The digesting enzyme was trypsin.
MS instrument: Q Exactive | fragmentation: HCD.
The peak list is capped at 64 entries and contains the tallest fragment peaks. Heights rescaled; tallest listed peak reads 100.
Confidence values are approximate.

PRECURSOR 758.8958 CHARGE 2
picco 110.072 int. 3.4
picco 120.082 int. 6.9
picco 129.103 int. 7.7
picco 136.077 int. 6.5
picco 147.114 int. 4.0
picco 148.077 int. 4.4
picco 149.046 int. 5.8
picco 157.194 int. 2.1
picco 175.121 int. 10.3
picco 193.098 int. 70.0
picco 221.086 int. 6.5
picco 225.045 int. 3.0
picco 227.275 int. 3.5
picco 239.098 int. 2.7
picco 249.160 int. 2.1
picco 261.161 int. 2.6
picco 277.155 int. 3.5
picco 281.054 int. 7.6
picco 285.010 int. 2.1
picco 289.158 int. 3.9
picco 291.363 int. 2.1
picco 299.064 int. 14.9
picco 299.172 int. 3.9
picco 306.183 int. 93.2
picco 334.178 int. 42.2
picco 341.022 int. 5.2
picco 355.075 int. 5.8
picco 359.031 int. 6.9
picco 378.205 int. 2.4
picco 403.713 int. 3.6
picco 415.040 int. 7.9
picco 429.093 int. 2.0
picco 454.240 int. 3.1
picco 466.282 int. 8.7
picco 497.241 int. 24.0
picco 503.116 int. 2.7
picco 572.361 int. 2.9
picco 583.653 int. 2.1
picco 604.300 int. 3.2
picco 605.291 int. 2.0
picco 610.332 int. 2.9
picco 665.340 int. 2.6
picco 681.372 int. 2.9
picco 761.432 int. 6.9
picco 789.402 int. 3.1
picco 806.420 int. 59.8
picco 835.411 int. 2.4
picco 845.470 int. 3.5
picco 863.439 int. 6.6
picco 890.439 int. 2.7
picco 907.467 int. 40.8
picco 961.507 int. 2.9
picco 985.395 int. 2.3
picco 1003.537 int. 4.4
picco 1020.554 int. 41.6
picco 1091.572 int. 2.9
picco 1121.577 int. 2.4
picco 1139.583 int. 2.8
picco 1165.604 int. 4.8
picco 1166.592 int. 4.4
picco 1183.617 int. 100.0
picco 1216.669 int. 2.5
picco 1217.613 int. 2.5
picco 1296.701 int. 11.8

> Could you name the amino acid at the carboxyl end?
Residue: arginine (R).

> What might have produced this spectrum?
[Carbamidomethyl]-YLYLTPQDYKR [0.85]; another sequence or form [0.15]

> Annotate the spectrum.
y9 1183.62
a2 306.18
a1 193.10
y6 806.42
b2 334.18
y8 1020.55
y7 907.47
b3 497.24
y10 1296.70
y1 175.12
y3 466.28
Imm-Y 136.08
y9-H2O 1165.60
y9-NH3 1166.59
y8-NH3 1003.54
y6²⁺ 403.71
int LY 277.16
y6-NH3 789.40
y7²⁺ 454.24
b4 610.33
y7-NH3 890.44
int YLT 378.21
int LY-CO 249.16

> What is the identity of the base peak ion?
Ion y9 is the peak at m/z 1183.617: the last 9 residues (YLTPQDYKR), charge 1+.

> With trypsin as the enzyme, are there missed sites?
1 altogether: after K10.